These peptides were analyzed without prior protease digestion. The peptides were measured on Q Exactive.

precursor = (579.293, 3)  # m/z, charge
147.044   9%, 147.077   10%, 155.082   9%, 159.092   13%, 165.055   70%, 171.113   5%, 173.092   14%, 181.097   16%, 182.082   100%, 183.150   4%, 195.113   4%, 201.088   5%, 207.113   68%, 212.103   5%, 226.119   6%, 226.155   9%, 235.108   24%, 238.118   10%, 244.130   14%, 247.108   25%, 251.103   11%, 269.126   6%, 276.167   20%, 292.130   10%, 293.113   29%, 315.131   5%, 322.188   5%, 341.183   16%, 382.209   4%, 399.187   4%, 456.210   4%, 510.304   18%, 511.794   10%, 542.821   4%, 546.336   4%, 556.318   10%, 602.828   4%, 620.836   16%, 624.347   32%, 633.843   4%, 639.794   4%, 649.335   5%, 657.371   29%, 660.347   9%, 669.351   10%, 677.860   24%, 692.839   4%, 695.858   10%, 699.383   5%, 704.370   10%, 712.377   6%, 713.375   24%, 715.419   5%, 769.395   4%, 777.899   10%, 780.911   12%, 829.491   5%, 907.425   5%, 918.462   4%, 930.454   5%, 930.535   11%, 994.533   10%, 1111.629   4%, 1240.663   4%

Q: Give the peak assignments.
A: 182.08 y1 +Y | 226.16 b2 +KP | 510.30 b5 +NGI | 657.37 b6 +F | 1111.63 b11 | 556.32 b11++ | 1240.66 b12 +E | 620.84 b12++ | 677.86 b13++ +N | 713.38 b14++ +A | 777.90 b15++ +E | 293.11 y2-H2O | 322.19 b3-H2O | 511.79 b10-H2O++ | 669.35 b13-NH3++ | 704.37 b14-H2O++ | 769.40 b15-NH3++ | 269.13 int. PNG | 315.13 int. AEN | 382.21 int. PNGI | 399.19 int. PTAE

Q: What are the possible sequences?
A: KPNGIFKGPTAENAEY
Estimated confidence: secure
Other contenders: none found

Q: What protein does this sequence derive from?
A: Epidermal growth factor receptor (Egfr, Q01279, Mus musculus), residues 1182 to 1197.